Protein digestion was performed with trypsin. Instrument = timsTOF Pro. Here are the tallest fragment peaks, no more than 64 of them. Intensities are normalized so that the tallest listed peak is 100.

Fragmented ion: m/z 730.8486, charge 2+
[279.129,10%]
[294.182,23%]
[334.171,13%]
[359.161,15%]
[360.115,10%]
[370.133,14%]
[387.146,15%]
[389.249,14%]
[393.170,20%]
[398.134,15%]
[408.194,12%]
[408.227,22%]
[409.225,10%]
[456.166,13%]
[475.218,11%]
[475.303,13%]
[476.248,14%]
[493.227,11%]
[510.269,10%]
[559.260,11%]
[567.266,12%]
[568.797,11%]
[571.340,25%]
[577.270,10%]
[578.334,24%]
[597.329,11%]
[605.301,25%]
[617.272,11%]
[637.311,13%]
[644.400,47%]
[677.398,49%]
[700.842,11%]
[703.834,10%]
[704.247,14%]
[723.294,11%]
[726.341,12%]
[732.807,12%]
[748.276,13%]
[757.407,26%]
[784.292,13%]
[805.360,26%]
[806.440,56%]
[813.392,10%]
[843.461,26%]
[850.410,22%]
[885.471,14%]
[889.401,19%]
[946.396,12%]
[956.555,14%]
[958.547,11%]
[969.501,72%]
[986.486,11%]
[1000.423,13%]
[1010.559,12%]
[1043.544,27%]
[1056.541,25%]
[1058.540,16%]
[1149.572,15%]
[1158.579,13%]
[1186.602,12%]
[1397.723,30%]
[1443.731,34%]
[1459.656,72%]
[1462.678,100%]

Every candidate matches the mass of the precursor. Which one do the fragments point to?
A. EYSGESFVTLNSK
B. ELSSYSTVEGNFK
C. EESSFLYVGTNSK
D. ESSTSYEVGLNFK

Pick D, ESSTSYEVGLNFK.

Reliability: 0.99
Ion assignments:
  969.501 y(8)+
  806.440 y(7)+
  677.398 y(6)+
  1056.541 y(9)+
  578.334 y(5)+
  294.182 y(2)+
  408.227 y(3)+
  387.146 b(4)-H2O+
  476.248 y(8)-H2O++
  784.292 b(7)+